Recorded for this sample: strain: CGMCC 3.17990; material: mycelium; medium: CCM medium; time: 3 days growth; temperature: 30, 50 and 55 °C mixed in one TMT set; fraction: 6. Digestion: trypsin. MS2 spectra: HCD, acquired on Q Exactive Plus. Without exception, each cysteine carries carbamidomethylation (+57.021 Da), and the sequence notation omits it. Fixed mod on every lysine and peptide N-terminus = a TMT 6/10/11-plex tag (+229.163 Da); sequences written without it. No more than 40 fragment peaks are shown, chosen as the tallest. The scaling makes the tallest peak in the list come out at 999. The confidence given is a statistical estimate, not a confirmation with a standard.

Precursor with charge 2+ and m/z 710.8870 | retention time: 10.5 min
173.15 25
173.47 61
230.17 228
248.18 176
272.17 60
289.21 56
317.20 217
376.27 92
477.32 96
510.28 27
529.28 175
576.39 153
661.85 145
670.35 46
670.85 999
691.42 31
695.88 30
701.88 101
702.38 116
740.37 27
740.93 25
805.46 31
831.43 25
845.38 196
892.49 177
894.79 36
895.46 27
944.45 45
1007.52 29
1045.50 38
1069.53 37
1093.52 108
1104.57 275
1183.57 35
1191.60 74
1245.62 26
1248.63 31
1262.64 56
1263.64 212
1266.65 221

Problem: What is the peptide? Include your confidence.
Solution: SPDSNDVTK, secure, 99%

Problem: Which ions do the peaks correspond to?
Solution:
230.17  cleaved tag
289.21  a(1)
317.20  b(1)
376.27  y(1)
477.32  y(2)
529.28  b(3)
576.39  y(3)
691.42  y(4)
701.88  parent-18(2+)
702.38  parent-17(2+)
805.46  y(5)
845.38  b(6)
892.49  y(6)
944.45  b(7)
1007.52  y(7)
1045.50  b(8)
1104.57  y(8)